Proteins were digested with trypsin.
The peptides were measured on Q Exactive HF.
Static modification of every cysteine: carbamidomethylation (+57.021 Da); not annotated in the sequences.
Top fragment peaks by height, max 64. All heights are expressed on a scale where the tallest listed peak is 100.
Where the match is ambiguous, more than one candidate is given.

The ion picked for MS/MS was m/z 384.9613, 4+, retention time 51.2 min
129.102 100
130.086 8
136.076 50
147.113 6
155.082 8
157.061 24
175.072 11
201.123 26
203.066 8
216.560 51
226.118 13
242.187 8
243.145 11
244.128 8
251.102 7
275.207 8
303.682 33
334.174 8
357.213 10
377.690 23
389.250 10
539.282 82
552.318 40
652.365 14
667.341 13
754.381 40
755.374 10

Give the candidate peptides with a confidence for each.
EALKDLISDYNKK
Conf.: very strong, 99%
Other possibilities: none

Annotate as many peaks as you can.
129.10  y1-H2O
130.09  y1-NH3
136.08  immonium Y
147.11  y1
175.07  int SD-CO
201.12  int IS
203.07  int SD
242.19  int LK
243.15  int NK
244.13  int KD
275.21  y2
334.17  y5²⁺
357.21  int LKD
377.69  y6²⁺
389.25  y3
539.28  b5-H2O
552.32  y4
652.37  b6-H2O
667.34  y5